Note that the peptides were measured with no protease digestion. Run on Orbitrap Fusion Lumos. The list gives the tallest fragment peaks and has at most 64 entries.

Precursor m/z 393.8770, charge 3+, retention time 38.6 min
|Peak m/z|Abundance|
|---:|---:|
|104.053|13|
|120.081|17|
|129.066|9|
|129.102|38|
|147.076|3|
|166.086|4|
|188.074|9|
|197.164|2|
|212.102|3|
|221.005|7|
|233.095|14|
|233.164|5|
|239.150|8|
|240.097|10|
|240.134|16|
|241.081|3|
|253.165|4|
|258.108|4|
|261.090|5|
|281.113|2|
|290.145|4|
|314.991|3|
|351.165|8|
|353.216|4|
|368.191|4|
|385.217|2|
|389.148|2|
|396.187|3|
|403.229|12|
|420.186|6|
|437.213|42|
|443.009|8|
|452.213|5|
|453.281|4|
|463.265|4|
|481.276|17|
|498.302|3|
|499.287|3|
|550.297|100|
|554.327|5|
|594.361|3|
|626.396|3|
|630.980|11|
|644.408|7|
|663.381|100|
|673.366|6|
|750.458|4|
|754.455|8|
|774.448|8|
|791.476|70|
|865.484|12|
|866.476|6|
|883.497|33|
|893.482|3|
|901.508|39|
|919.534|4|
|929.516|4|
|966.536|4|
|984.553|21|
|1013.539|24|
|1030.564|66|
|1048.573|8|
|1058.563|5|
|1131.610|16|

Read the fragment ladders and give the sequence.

The uncharged mass of the precursor at m/z 393.8770 (3+) is 1178.609 Da.

y ladder (C-terminus first), start = water + proton (19.018):
y1 166.086: +147.068 = F
y2 281.113: +115.027 = D
y3 437.213: +156.100 = R
y4 550.297: +113.084 = L/I
y5 663.381: +113.084 = L/I
y6 791.476: +128.095 = K
y7 919.534: +128.058 = Q
y8 1048.573: +129.039 = E
Intact peptide (MH+) less the final y ion: 131.04 = M

b ladder, read from the N-terminal end, beginning with a proton (1.007):
b2 261.090: +260.083 = a gap consistent with E + M
b3 389.148: +128.058 = Q

Peptide matched to the spectrum: MEQKLIRDF, computed mass 1178.612 Da. The masses do not tell L from I, so that choice is not read from the ladders.

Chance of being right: 99%
Explained peaks:
166.09,y1
281.11,y2
437.21,y3
550.30,y4
663.38,y5
791.48,y6
919.53,y7
1048.57,y8
261.09,b2
389.15,b3
420.19,y3-NH3
774.45,y6-NH3
1030.56,y8-H2O
233.10,a2
240.10,int EQ-H2O
258.11,int EQ
385.22,int IRD
498.30,int LIRD
499.29,int EQKL
104.05,immonium M
120.08,immonium F